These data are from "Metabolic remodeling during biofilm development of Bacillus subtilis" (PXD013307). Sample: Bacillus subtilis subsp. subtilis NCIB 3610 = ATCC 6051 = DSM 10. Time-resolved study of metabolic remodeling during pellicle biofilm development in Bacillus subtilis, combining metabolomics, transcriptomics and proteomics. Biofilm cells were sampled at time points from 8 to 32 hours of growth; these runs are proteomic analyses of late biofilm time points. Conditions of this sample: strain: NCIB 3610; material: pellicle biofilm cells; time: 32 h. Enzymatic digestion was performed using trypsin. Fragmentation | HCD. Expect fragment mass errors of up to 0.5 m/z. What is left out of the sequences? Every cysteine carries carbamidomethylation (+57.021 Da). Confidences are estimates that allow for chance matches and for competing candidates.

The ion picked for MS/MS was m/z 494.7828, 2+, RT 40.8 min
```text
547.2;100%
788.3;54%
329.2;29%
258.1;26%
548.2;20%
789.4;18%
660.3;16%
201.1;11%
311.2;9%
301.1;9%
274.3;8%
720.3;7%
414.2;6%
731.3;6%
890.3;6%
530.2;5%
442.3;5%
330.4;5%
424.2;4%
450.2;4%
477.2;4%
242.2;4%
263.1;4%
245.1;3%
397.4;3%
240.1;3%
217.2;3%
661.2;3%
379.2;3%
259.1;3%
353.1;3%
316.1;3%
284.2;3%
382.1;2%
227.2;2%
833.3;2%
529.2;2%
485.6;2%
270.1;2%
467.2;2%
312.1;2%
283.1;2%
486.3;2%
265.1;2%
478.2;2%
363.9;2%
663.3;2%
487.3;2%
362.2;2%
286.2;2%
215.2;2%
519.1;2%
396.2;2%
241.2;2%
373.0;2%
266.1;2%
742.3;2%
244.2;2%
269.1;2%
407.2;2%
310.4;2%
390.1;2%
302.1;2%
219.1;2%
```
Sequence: SLGAIPFAGR (99%)
Mass error: +0.9 ppm; Share of listed intensity explained: 73%; Backbone bonds with an ion: 5 of 9; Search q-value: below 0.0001; Protein's organism: Bacillus subtilis; Observed mass: 987.551 Da; Order not fixed by the main ion series: S1-L2, F7-R10
Identified fragments: y5 547.2; y8 788.3; b4 329.2; b3 258.1; y5 iso1 548.2; y8 iso1 789.4; y6 660.3; b2 201.1; b4-H2O 311.2; a4 301.1; y5^2 274.3; y7 731.3; y5-NH3 530.2; b5 442.3; b5-H2O 424.2; y4 450.2; b3-H2O 240.1; y6 iso1 661.2